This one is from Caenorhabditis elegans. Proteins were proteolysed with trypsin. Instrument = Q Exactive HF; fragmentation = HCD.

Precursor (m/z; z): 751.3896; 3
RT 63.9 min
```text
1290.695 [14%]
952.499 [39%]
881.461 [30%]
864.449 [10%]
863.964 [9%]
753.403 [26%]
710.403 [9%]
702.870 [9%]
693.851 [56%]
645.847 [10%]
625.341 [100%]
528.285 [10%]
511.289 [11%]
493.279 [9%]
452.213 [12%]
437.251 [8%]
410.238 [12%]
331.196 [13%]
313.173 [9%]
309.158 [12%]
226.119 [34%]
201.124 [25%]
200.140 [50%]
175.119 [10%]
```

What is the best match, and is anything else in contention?
- EVAKT[+79.9663]PQKPQLAQQPPQQR, 99%

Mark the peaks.
175.119 y(1) | 528.285 y(4) | 625.341 y(5) | 313.173 y(5)++ | 753.403 y(6) | 881.461 y(7) | 952.499 y(8) | 1290.695 y(11) | 645.847 y(11)++ | 863.964 y(15)-H3PO4++ | 410.238 b(4)-H2O | 511.289 b(5)-H3PO4 | 201.124 a(2) | 200.140 int. AK | 226.119 int. PQ

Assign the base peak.
The m/z 625.341 peak is y(5), meaning the last 5 residues (PPQQR), charge 1+.

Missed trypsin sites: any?
1, on the C-terminal side of K4.

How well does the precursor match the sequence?
Calculated m/z: 751.3898; error: -0.2 ppm.

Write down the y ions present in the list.
y1, y4, y5, y6, y7, y8 and y11.